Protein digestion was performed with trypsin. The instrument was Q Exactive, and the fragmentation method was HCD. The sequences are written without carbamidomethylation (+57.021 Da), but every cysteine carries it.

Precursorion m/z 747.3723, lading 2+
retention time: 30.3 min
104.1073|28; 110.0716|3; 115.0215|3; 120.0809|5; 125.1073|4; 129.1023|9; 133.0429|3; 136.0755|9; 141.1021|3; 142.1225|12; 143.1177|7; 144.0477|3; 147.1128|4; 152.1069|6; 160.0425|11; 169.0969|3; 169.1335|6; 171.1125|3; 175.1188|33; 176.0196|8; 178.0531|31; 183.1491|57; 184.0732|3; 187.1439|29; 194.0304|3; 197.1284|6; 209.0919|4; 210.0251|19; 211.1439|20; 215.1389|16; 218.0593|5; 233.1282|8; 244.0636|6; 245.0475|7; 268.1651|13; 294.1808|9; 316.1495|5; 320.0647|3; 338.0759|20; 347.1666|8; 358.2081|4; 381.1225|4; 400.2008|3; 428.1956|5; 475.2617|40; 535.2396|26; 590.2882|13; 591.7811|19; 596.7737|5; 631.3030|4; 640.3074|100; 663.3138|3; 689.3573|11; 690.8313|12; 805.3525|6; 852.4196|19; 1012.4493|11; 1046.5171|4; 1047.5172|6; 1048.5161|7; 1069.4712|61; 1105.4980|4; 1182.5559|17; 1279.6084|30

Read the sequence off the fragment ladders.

The 2+ precursor ion, m/z 747.3723, has neutral mass 1492.730 Da.

y ions, from the C-terminus, starting at water plus a proton (19.018):
y1 175.1188: +156.1010 = R
y3 347.1666: +172.0478 = tentatively D + G, order unknown
y4 475.2617: +128.0951 = K
y5 590.2882: +115.0265 = D
y6 689.3573: +99.0691 = V
y7 852.4196: +163.0623 = Y
y8 1012.4493: +160.0297 = C(+57.02)
y9 1069.4712: +57.0219 = G
y10 1182.5559: +113.0847 = L/I
y11 1279.6084: +97.0525 = P
Interval from the last y ion to the full peptide (MH+): 214.13 = tentatively L/I + T, order unknown

From these steps alone: [214.13]PLGCYVDK[172.0478]R. Leu and Ile weigh the same, so both are written L.

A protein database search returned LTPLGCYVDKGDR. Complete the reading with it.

214.13 = LT (calculated 214.132)
172.0478 = GD (calculated 172.048)
Total: 1492.734 Da calculated, 1492.730 Da from the precursor.

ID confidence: almost certain
Fragment annotation: 640.3074 -> y11++, 1069.4712 -> y9, 183.1491 -> internal-PL-CO, 475.2617 -> y4, 175.1188 -> y1, 1279.6084 -> y11, 187.1439 -> a2, 535.2396 -> y9++, 211.1439 -> internal-PL, 591.7811 -> y10++, 852.4196 -> y7, 1182.5559 -> y10, 215.1389 -> b2, 268.1651 -> internal-PLG, 590.2882 -> y5, 690.8313 -> y12++, 1012.4493 -> y8, 689.3573 -> y6, 136.0755 -> imm. Y, 294.1808 -> b3-H2O, 347.1666 -> y3, 143.1177 -> internal-LG-CO, 197.1284 -> b2-H2O, 428.1956 -> internal-PLGC, 218.0593 -> internal-GC, 631.3030 -> y11-H2O++, 381.1225 -> internal-GCY, 133.0429 -> imm. C(cam), 171.1125 -> internal-LG